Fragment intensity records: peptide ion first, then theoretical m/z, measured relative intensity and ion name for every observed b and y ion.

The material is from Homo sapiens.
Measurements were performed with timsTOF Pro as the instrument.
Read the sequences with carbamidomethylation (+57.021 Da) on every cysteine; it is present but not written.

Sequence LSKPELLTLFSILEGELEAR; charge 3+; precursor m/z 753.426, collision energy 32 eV
Masse 246.16, Int. 24 [y2]
Masse 329.22, Int. 26 [b3]
Masse 375.20, Int. 48 [y3]
Masse 441.77, Int. 54 [b8^2]
Masse 458.74, Int. 23 [y8^2]
Masse 488.28, Int. 46 [y4]
Masse 555.31, Int. 52 [b5]
Masse 558.80, Int. 18 [y10^2]
Masse 571.84, Int. 39 [b10^2]
Masse 615.36, Int. 27 [b11^2]
Masse 617.33, Int. 72 [y5]
Masse 668.40, Int. 37 [b6]
Masse 671.90, Int. 20 [b12^2]
Masse 674.35, Int. 93 [y6]
Masse 728.44, Int. 50 [b13^2]
Masse 792.97, Int. 25 [b14^2]
Masse 803.39, Int. 92 [y7]
Masse 882.53, Int. 40 [b8]
Masse 916.47, Int. 100 [y8]
Masse 942.54, Int. 20 [b17^2]
Masse 995.61, Int. 34 [b9]
Masse 1029.56, Int. 15 [y9]
Masse 1029.58, Int. 18 [y18^2]
Masse 1116.59, Int. 18 [y10]
Masse 1142.68, Int. 17 [b10]
Masse 1229.71, Int. 36 [b11]
Masse 1263.66, Int. 17 [y11]
Masse 1342.80, Int. 55 [b12]
Masse 1376.74, Int. 37 [y12]
Masse 1455.88, Int. 8 [b13]

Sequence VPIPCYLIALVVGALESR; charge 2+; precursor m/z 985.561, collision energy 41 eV
Masse 197.13, Int. 100 [b2]
Masse 310.21, Int. 55 [b3]
Masse 407.27, Int. 80 [b4]
Masse 567.30, Int. 44 [b5]
Masse 575.31, Int. 43 [y5]
Masse 632.34, Int. 30 [y6]
Masse 730.36, Int. 20 [b6]
Masse 731.40, Int. 56 [y7]
Masse 843.44, Int. 21 [b7]
Masse 943.56, Int. 9 [y9]
Masse 956.53, Int. 10 [b8]
Masse 1014.59, Int. 43 [y10]
Masse 1127.68, Int. 21 [y11]
Masse 1338.79, Int. 18 [b12]
Masse 1395.81, Int. 21 [b13]
Masse 1563.86, Int. 32 [y14]
Masse 1660.91, Int. 38 [y15]

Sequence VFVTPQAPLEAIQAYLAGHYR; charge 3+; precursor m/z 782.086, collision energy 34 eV
Masse 247.14, Int. 60 [b2]
Masse 338.18, Int. 24 [y2]
Masse 346.21, Int. 60 [b3]
Masse 440.23, Int. 39 [y7^2]
Masse 447.26, Int. 39 [b4]
Masse 532.26, Int. 51 [y4]
Masse 603.30, Int. 48 [y5]
Masse 631.84, Int. 28 [y11^2]
Masse 716.38, Int. 60 [y6]
Masse 801.43, Int. 39 [y14^2]
Masse 836.94, Int. 18 [y15^2]
Masse 879.45, Int. 50 [y7]
Masse 900.97, Int. 43 [y16^2]
Masse 949.50, Int. 100 [y17^2]
Masse 950.48, Int. 45 [y8]
Masse 1000.02, Int. 77 [y18^2]
Masse 1049.56, Int. 56 [y19^2]
Masse 1078.54, Int. 40 [y9]
Masse 1153.63, Int. 31 [b11]
Masse 1191.63, Int. 38 [y10]
Masse 1262.66, Int. 20 [y11]
Masse 1391.71, Int. 23 [y12]
Masse 1601.84, Int. 36 [y14]
Masse 1672.88, Int. 47 [y15]

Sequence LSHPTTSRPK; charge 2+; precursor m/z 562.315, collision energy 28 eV
Masse 338.18, Int. 39 [b3]
Masse 435.24, Int. 32 [b4]
Masse 588.35, Int. 85 [y5]
Masse 689.39, Int. 100 [y6]
Masse 786.45, Int. 77 [y7]

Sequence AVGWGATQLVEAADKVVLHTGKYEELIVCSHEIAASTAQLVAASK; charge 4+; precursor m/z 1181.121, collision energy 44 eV
Masse 471.24, Int. 47 [b5]
Masse 475.29, Int. 84 [y5]
Masse 872.44, Int. 94 [y17^2]
Masse 884.46, Int. 22 [b9]
Masse 888.51, Int. 100 [y9]
Masse 1046.58, Int. 88 [y11]
Masse 1117.62, Int. 59 [y12]
Masse 1230.71, Int. 88 [y13]

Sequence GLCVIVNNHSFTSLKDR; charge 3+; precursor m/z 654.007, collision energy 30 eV
Masse 430.21, Int. 55 [b4]
Masse 547.77, Int. 43 [b10^2]
Masse 659.83, Int. 51 [y11^2]
Masse 709.36, Int. 28 [y12^2]
Masse 715.35, Int. 100 [b13^2]
Masse 815.44, Int. 95 [y14^2]
Masse 866.47, Int. 11 [y7]
Masse 953.51, Int. 24 [y8]
Masse 1090.56, Int. 51 [y9]

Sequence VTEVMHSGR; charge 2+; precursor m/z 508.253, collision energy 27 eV
Masse 330.17, Int. 69 [b3]
Masse 456.23, Int. 80 [y4]
Masse 560.27, Int. 85 [b5]
Masse 587.27, Int. 31 [y5]
Masse 686.34, Int. 38 [y6]
Masse 697.33, Int. 100 [b6]
Masse 815.38, Int. 79 [y7]
Masse 916.43, Int. 98 [y8]

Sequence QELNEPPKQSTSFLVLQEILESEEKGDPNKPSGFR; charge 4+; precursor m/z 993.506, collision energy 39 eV
Masse 258.11, Int. 22 [b2]
Masse 371.19, Int. 54 [b3]
Masse 451.75, Int. 63 [y8^2]
Masse 485.24, Int. 23 [b4]
Masse 509.26, Int. 62 [y9^2]
Masse 532.77, Int. 100 [b9^2]
Masse 563.29, Int. 12 [y5]
Masse 614.28, Int. 57 [b5]
Masse 730.86, Int. 39 [y13^2]
Masse 774.38, Int. 38 [y14^2]
Masse 800.40, Int. 58 [b14^2]
Masse 838.90, Int. 74 [y15^2]
Masse 849.94, Int. 46 [b15^2]
Masse 895.44, Int. 24 [y16^2]
Masse 902.48, Int. 25 [y8]
Masse 951.98, Int. 22 [y17^2]
Masse 1016.50, Int. 82 [y18^2]
Masse 1017.51, Int. 71 [y9]
Masse 1080.53, Int. 67 [y19^2]
Masse 1091.57, Int. 22 [b19^2]
Masse 1137.07, Int. 88 [y20^2]
Masse 1186.61, Int. 27 [y21^2]
Masse 1243.15, Int. 53 [y22^2]
Masse 1316.68, Int. 25 [y23^2]
Masse 1360.20, Int. 88 [y24^2]
Masse 1698.87, Int. 24 [b15]

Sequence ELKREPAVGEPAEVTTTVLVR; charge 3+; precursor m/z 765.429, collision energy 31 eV
Masse 371.23, Int. 32 [b3]
Masse 387.27, Int. 32 [y3]
Masse 462.27, Int. 30 [b8^2]
Masse 486.34, Int. 42 [y4]
Masse 555.30, Int. 30 [b10^2]
Masse 587.39, Int. 30 [y5]
Masse 593.35, Int. 100 [y11^2]
Masse 603.83, Int. 41 [b11^2]
Masse 639.35, Int. 31 [b12^2]
Masse 688.44, Int. 47 [y6]
Masse 703.87, Int. 58 [b13^2]
Masse 753.40, Int. 37 [b14^2]
Masse 789.48, Int. 23 [y7]
Masse 803.93, Int. 36 [b15^2]
Masse 824.46, Int. 42 [b7]
Masse 888.55, Int. 31 [y8]
Masse 923.53, Int. 44 [b8]
Masse 1017.59, Int. 13 [y9]
Masse 1088.63, Int. 36 [y10]
Masse 1109.59, Int. 27 [b10]
Masse 1185.68, Int. 41 [y11]
Masse 1371.75, Int. 29 [y13]
Masse 1406.73, Int. 6 [b13]

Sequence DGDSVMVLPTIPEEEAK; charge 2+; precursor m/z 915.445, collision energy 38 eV
Masse 288.08, Int. 28 [b3]
Masse 375.11, Int. 41 [b4]
Masse 474.18, Int. 49 [b5]
Masse 476.24, Int. 14 [y4]
Masse 605.22, Int. 38 [b6]
Masse 702.33, Int. 43 [y6]
Masse 704.29, Int. 47 [b7]
Masse 815.41, Int. 45 [y7]
Masse 817.38, Int. 100 [b8]
Masse 914.43, Int. 70 [b9]
Masse 916.46, Int. 25 [y8]
Masse 1013.51, Int. 93 [y9]
Masse 1015.48, Int. 18 [b10]
Masse 1126.60, Int. 43 [y10]
Masse 1128.56, Int. 16 [b11]
Masse 1225.67, Int. 41 [y11]
Masse 1356.71, Int. 7 [y12]
Masse 1455.78, Int. 27 [y13]

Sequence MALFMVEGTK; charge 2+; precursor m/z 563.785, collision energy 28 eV
Masse 316.17, Int. 84 [b3]
Masse 434.22, Int. 36 [y4]
Masse 463.24, Int. 45 [b4]
Masse 533.29, Int. 65 [y5]
Masse 664.33, Int. 35 [y6]
Masse 811.40, Int. 75 [y7]
Masse 924.49, Int. 16 [y8]
Masse 995.52, Int. 100 [y9]

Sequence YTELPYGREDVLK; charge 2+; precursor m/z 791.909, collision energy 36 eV
Masse 265.12, Int. 74 [b2]
Masse 359.27, Int. 68 [y3]
Masse 394.16, Int. 88 [b3]
Masse 507.24, Int. 31 [b4]
Masse 979.52, Int. 58 [y8]
Masse 1076.57, Int. 69 [y9]
Masse 1189.66, Int. 43 [y10]
Masse 1224.55, Int. 29 [b10]
Masse 1318.70, Int. 32 [y11]
Masse 1323.62, Int. 44 [b11]
Masse 1419.75, Int. 100 [y12]

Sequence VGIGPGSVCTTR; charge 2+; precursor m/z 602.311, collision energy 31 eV
Masse 270.18, Int. 87 [b3]
Masse 327.20, Int. 56 [b4]
Masse 377.21, Int. 43 [y3]
Masse 537.24, Int. 100 [y4]
Masse 636.31, Int. 55 [y5]
Masse 723.35, Int. 36 [y6]
Masse 780.37, Int. 54 [y7]
Masse 877.42, Int. 73 [y8]
Masse 934.44, Int. 56 [y9]
Masse 1047.53, Int. 45 [y10]
Masse 1104.55, Int. 45 [y11]

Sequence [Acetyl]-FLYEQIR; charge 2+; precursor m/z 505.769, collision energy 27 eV
Masse 288.20, Int. 35 [y2]
Masse 416.26, Int. 51 [y3]
Masse 466.23, Int. 41 [b3]
Masse 545.30, Int. 100 [y4]
Masse 595.28, Int. 64 [b4]
Masse 708.37, Int. 9 [y5]
Masse 836.42, Int. 40 [b6]